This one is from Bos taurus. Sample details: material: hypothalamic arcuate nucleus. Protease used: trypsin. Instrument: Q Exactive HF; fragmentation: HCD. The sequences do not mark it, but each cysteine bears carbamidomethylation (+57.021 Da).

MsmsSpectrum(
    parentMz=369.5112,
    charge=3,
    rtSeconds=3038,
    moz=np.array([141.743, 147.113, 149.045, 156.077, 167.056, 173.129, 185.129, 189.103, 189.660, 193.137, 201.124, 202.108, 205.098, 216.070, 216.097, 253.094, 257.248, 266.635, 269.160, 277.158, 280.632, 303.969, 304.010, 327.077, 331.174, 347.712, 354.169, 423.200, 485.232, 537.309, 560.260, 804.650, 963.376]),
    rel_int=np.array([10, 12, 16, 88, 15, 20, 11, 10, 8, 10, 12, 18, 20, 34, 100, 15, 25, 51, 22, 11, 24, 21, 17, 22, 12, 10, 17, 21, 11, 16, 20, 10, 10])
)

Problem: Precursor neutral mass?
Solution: (m/z − 1.00728) × 3 = 1105.512 Da.

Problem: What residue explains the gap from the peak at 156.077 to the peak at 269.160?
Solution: Measured gap 113.083 versus residue mass 113.084: a match to leucine or isoleucine (L/I).

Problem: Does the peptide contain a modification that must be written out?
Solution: No modification to report.

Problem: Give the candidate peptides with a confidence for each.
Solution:
* HDLGHFMLH 0.99

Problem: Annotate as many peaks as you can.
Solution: y1 (156.077) | y2 (269.160) | y8 2+ (485.232) | b2 (253.094) | b4 (423.200) | b5 (560.260) | b5 2+ (280.632) | b6 2+ (354.169)

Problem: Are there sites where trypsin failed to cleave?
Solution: No, none.

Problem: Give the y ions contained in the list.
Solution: y1, y2 and y8.